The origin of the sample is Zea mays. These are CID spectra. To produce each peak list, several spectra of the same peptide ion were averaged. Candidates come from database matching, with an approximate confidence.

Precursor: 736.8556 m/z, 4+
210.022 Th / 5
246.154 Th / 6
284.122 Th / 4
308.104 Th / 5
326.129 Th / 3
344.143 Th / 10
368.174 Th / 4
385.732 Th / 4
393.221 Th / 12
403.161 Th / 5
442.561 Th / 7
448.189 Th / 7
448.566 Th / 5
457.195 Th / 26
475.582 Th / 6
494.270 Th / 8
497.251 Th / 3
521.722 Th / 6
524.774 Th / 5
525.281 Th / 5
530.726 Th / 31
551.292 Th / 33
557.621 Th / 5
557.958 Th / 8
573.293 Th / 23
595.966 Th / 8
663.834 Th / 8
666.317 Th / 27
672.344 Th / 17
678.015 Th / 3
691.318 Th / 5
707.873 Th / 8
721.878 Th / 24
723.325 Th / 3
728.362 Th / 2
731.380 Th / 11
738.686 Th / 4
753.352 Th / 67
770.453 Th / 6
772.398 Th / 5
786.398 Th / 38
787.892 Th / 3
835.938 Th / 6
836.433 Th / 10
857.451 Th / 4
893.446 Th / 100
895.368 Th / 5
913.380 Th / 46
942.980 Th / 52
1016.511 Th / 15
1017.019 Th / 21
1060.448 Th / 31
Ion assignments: 246.154 [y2] | 308.104 [int(FC(+57.02))] | 326.129 [int(EVD-H2O)] | 344.143 [int(EVD)] | 368.174 [y7-H2O²⁺] | 393.221 [y3] | 448.189 [y8-H2O²⁺] | 448.566 [b12³⁺] | 457.195 [y8²⁺] | 494.270 [y4] | 521.722 [y9-H2O²⁺] | 530.726 [y9²⁺] | 551.292 [y5] | 557.621 [b15³⁺] | 557.958 [b15³⁺+i] | 573.293 [b10²⁺] | 595.966 [b16³⁺] | 663.834 [b12-NH3²⁺] | 666.317 [y6] | 672.344 [b12²⁺] | 678.015 [b18³⁺] | 721.878 [b13²⁺] | 731.380 [b6] | 738.686 [y20³⁺] | 753.352 [y7] | 786.398 [b14²⁺] | 835.938 [b15²⁺] | 836.433 [b15²⁺+i] | 893.446 [b16²⁺] | 895.368 [y8-H2O] | 913.380 [y8] | 942.980 [b17²⁺] | 1016.511 [b18²⁺] | 1017.019 [b18²⁺+i] | 1060.448 [y9]
First choice: ARQIFDSRGNPTVEVDVFC(+57.02)SDGTFAR
Match confidence: 99%
Alternatives: nothing close
PTMs: carbamidomethylation on C19 | Share of listed intensity explained: 89% | Protein's organism: Zea mays